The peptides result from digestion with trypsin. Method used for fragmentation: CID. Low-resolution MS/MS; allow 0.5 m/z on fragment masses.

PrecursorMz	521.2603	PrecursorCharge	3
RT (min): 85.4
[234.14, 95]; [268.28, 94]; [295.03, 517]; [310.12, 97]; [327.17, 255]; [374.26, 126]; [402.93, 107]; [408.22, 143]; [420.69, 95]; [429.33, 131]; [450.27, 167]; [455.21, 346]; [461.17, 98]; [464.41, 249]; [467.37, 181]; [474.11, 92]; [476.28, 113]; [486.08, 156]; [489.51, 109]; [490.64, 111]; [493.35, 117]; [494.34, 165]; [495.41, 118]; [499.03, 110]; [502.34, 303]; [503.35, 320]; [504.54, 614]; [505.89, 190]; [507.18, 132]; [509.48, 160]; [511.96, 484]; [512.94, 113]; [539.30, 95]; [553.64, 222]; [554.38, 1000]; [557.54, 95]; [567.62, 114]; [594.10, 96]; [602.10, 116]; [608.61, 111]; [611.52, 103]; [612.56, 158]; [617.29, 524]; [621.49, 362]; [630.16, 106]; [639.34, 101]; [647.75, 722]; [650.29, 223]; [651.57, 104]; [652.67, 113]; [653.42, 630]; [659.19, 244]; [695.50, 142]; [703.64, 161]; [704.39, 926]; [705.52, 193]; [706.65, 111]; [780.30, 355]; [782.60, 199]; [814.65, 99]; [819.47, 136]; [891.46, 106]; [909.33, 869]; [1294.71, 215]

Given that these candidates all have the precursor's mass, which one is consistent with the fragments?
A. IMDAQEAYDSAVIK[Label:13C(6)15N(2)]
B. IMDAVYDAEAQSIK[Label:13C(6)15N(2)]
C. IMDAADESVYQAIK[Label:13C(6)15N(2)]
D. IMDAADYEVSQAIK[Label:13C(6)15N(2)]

Answer: D (IMDAADYEVSQAIK[Label:13C(6)15N(2)]). The number of matched b and y ions is 5 for A, 5 for B, 9 for C and 14 for D.

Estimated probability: 99%
Explained peaks: y5 = 554.38 | b13^2 = 704.39 | b8 = 909.33 | b12^2 = 647.75 | y6 = 653.42 | b9^2 = 504.54 | b6 = 617.29 | b7 = 780.30 | b8^2 = 455.21 | b5 = 502.34 | b12 = 1294.71 | y7 = 782.60 | y4 = 467.37 | y4-NH3 = 450.27 | b11^2 = 612.56 | b13-H2O^2 = 695.50 | y11^2 = 602.10 | b10-H2O^2 = 539.30 | y2 = 268.28